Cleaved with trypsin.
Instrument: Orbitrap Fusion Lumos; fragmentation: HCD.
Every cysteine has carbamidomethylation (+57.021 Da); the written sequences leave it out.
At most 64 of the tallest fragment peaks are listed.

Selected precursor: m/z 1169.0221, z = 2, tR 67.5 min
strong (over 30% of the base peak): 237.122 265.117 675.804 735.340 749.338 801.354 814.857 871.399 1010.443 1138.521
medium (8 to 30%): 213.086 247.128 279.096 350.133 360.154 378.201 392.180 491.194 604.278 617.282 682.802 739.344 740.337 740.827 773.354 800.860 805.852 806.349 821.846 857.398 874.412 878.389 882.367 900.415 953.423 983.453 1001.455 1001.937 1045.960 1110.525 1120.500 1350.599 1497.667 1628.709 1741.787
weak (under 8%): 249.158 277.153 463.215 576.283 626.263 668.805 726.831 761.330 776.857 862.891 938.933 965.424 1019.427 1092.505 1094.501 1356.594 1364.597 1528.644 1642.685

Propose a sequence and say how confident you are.
TYLNGDHVTHPDFMLYDALD, 99%

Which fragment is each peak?
- int(PD), 213.086
- a2, 237.122
- y2, 247.128
- int(YL-CO), 249.158
- b2, 265.117
- int(YL), 277.153
- int(YD), 279.096
- int(YDA), 350.133
- int(PDF), 360.154
- b3, 378.201
- int(LYD), 392.180
- int(LYDA), 463.215
- int(PDFM), 491.194
- int(PDFML), 604.278
- b12^2, 675.804
- b13-H2O^2, 740.337
- b13-NH3^2, 740.827
- b13^2, 749.338
- a7, 773.354
- b7, 801.354
- b14-H2O^2, 805.852
- b14-NH3^2, 806.349
- b14^2, 814.857
- b15-NH3^2, 862.891
- b15^2, 871.399
- b8, 900.415
- b9-H2O, 983.453
- b9, 1001.455
- b17-NH3^2, 1001.937
- b17^2, 1010.443
- b18^2, 1045.960
- a10, 1110.525
- b10, 1138.521
- b12, 1350.599
- b13, 1497.667
- b14, 1628.709
- b15, 1741.787

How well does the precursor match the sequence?
-5.3 ppm, based on a calculated m/z of 1169.0283.

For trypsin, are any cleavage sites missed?
None were missed.

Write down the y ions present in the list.
y2.